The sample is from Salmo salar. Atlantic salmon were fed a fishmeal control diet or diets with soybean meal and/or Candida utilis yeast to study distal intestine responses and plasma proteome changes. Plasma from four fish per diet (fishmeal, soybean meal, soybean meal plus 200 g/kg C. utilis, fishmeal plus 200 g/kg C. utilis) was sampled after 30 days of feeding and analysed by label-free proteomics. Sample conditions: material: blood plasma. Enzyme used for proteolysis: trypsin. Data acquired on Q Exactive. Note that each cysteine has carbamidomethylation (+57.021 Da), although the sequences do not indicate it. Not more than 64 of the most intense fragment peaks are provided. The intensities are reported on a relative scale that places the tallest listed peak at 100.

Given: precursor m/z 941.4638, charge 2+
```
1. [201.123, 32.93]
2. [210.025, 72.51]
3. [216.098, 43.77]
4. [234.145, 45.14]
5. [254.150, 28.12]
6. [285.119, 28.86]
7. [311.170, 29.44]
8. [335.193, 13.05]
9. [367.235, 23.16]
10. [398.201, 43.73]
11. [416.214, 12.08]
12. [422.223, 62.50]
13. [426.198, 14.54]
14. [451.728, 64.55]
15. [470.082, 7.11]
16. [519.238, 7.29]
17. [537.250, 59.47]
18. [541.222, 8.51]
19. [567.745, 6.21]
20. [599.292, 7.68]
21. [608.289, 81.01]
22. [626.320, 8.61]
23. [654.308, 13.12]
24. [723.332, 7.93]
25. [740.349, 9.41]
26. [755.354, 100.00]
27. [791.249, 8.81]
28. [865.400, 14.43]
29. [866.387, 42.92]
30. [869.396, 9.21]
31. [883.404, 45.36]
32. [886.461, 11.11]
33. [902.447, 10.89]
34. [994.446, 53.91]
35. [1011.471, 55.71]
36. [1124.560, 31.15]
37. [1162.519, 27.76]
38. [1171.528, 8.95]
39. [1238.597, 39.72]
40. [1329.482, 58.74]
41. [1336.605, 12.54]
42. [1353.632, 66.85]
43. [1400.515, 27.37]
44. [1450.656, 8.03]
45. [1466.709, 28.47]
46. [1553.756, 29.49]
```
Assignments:
m/z 201.123: b2
m/z 216.098: int(SQ)
m/z 234.145: y2
m/z 311.170: b3-H2O
m/z 335.193: y3
m/z 398.201: b4-H2O
m/z 416.214: b4
m/z 422.223: y4
m/z 519.238: y5-H2O
m/z 537.250: y5
m/z 608.289: y6
m/z 626.320: b6-H2O
m/z 740.349: b7-H2O
m/z 755.354: y7
m/z 865.400: y8-H2O
m/z 866.387: y8-NH3
m/z 883.404: y8
m/z 994.446: y9-NH3
m/z 1011.471: y9
m/z 1124.560: y10
m/z 1238.597: y11
m/z 1336.605: y12-NH3
m/z 1353.632: y12
m/z 1466.709: y13
m/z 1553.756: y14
Proposed sequence: LSQSLDNLQQFADSTSK (0.99)
PTMs: none; Molecular formula: C79H128N22O31; Calculated mass: 1880.9116 Da; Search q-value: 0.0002; Precursor neutral mass: 1880.913 Da; Termini: one end was not made by the enzyme